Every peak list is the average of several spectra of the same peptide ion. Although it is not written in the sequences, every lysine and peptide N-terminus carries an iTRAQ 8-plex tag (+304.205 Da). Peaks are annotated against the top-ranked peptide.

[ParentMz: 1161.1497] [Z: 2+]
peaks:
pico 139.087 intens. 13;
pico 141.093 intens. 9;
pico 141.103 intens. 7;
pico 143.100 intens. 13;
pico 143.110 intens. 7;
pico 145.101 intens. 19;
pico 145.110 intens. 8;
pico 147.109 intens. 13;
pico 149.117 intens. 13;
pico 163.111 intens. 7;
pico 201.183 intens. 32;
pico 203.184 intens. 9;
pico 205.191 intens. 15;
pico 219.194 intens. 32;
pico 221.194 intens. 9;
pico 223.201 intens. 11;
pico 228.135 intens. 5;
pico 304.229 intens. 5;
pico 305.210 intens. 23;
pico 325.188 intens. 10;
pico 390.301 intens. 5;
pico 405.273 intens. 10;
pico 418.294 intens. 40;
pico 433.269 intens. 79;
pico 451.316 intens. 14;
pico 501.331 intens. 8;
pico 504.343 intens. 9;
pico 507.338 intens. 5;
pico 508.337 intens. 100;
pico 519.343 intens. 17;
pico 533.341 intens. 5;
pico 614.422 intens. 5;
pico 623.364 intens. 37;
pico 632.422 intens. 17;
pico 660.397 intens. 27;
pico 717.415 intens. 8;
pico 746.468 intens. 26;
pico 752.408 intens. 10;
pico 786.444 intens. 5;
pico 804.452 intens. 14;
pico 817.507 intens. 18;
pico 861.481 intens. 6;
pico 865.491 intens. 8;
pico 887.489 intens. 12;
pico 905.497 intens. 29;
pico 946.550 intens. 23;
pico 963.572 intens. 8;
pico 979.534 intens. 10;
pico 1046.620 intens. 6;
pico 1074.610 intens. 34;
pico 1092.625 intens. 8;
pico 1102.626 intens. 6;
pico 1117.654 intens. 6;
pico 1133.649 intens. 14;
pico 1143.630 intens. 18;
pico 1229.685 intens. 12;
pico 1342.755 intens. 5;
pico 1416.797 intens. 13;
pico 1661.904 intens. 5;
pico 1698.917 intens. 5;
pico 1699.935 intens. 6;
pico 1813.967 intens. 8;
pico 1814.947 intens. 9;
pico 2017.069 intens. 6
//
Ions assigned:
| m/z | ion |
|---|---|
| 508.337 | y2 |
| 433.269 | b1 |
| 623.364 | y3 |
| 1074.610 | y7-18 |
| 905.497 | b6 |
| 660.397 | b3 |
| 305.210 | whole tag |
| 451.316 | y1 |
| 804.452 | b5 |
| 1416.797 | y10 |
| 887.489 | b6-18 |
| 1229.685 | b9 |
| 405.273 | a1 |
| 325.188 | int(PVQ) |
| 979.534 | y6 |
| 752.408 | y4 |
| 504.343 | a2 |
| 1814.947 | b14 isotope |
| 1092.625 | y7 |
| 717.415 | b4 |
| 865.491 | y5 |
| 1813.967 | b14 |
| 1699.935 | b13 isotope |
| 786.444 | b5-18 |
| 1698.917 | b13 |
| 228.135 | int(VQ) |
| 1661.904 | y13 |
| 1342.755 | b10 |
Best hit: QVQGSTPVQLNLEN[+0.9840]GK (0.99)
Elemental formula: C86[13C]14H169N27[15N]2O33 | Species: Escherichia coli | Stretches of unproven order: V2-Q3, P7-Q9

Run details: Sample species: Escherichia coli. MS/MS fragmentation: HCD.